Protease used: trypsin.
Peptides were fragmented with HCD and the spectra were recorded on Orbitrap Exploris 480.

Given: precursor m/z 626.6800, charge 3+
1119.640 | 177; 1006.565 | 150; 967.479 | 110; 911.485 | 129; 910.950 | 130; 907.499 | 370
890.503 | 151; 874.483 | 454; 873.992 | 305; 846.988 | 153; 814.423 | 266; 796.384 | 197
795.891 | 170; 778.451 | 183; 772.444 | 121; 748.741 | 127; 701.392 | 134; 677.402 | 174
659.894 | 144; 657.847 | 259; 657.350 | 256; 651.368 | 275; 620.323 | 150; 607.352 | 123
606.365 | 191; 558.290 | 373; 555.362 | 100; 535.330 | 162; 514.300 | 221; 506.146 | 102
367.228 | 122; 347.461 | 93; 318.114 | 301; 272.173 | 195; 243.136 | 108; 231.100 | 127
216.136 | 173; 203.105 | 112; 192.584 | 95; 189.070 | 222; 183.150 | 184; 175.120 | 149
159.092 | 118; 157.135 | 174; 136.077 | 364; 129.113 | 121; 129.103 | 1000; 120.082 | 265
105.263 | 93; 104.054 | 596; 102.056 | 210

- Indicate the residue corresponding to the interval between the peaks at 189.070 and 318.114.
  Gap 129.044: glutamate (E), residue mass 129.043.

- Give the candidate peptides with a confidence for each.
  MGELEAKLVETAAGFLAK 99%

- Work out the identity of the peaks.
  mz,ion
535.330,y5
606.365,y6
677.402,y7
778.451,y8
907.499,y9
1006.565,y10
1119.640,y11
659.894,y13²⁺
873.992,y17²⁺
189.070,b2
318.114,b3
129.103,y1-H2O
772.444,y15-NH3²⁺
102.056,immonium E
104.054,immonium M
120.082,immonium F

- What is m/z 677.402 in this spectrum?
  m/z 677.402 corresponds to y7, i.e. the last 7 residues (AAGFLAK), charge 1+.